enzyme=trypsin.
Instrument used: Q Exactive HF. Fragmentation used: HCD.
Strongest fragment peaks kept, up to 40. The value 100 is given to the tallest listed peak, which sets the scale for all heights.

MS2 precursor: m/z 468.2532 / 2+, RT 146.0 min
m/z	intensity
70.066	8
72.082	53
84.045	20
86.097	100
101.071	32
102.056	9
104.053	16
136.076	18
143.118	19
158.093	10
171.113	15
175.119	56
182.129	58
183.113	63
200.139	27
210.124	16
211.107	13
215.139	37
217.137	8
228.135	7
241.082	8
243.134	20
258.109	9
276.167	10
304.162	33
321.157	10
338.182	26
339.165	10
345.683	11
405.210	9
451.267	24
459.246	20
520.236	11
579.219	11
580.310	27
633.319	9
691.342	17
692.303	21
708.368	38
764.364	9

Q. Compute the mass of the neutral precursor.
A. 934.492 Da. Working: subtract the proton mass 1.00728 from the m/z, then multiply by 2.

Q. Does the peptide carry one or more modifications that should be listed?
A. Negative.

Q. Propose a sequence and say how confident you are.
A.
1. QVQELYR (confidence 0.99)

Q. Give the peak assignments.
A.
175.119,y1
338.182,y2
451.267,y3
580.310,y4
708.368,y5
228.135,b2
158.093,y1-NH3
321.157,y2-NH3
691.342,y5-NH3
345.683,y5-H2O^2
210.124,b2-H2O
211.107,b2-NH3
339.165,b3-NH3
101.071,a1
200.139,a2
459.246,parent-H2O^2
215.139,internal EL-CO
243.134,internal EL
258.109,internal QE
72.082,Imm-V
84.045,Imm-E-H2O
86.097,Imm-L/I
102.056,Imm-E
136.076,Imm-Y